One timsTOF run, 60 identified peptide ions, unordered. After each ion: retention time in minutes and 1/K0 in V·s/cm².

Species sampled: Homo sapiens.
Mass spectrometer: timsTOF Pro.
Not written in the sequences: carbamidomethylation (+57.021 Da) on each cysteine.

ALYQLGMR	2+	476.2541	45.9	0.831
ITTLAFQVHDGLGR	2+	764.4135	55.6	1.084
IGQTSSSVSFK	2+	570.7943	31.0	0.894
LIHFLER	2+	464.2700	41.2	0.846
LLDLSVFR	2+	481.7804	74.7	0.825
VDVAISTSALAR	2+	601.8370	52.0	0.932
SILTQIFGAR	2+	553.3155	81.5	0.870
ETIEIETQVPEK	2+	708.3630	47.1	1.000
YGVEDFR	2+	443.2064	39.5	0.814
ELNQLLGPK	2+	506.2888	44.1	0.862
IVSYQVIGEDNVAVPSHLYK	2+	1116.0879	64.8	1.277
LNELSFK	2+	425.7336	36.1	0.796
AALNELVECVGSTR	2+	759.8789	62.3	1.013
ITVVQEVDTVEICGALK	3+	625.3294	77.1	0.870
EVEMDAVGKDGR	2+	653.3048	25.9	0.942
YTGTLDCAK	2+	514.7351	21.9	0.854
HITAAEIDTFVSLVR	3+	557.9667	79.5	0.890
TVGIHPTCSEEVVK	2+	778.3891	33.3	1.038
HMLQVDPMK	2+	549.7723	35.6	0.884
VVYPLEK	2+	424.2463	35.2	0.824
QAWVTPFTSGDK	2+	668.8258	57.0	0.959
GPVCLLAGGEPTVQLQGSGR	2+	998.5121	66.1	1.157
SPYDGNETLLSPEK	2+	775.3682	47.4	0.999
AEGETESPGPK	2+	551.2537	12.9	0.842
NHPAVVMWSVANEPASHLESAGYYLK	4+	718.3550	71.7	0.996
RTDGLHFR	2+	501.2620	17.0	0.850
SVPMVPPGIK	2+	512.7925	50.0	0.837
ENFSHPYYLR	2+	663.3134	38.2	0.950
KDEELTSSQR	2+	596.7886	3.9	0.891
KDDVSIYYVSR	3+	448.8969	39.9	0.765
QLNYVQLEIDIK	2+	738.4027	73.6	1.012
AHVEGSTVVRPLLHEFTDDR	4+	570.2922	52.9	0.886
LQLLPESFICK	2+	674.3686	78.4	0.985
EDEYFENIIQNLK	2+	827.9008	86.2	1.079
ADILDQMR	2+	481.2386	47.2	0.823
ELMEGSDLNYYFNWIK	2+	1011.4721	97.6	1.157
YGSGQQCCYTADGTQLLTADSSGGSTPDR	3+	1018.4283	55.1	1.162
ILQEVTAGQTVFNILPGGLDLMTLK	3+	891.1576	107.6	0.980
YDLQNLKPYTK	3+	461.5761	44.1	0.802
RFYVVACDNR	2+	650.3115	31.0	0.928
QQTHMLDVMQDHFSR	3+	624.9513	46.9	0.892
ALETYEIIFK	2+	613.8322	71.1	0.942
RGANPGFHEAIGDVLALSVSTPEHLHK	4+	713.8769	66.7	1.027
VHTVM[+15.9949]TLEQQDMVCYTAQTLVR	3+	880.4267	65.7	1.005
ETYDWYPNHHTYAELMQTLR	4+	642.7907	72.5	0.840
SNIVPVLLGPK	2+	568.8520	65.1	0.899
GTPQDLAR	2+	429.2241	20.5	0.778
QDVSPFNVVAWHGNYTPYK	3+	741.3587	71.5	1.024
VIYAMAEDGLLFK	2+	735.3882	79.4	1.028
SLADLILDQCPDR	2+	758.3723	76.8	1.014
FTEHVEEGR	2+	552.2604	19.0	0.889
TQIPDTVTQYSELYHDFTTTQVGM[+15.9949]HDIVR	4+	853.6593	80.3	1.034
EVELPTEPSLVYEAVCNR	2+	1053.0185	80.2	1.204
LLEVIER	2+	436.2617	47.1	0.787
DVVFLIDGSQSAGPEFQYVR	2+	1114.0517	88.3	1.214
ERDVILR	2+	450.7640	21.5	0.808
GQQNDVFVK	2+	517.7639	26.8	0.850
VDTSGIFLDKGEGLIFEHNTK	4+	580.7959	69.8	0.895
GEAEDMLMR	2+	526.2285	40.8	0.850
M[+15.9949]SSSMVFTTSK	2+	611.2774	33.2	0.897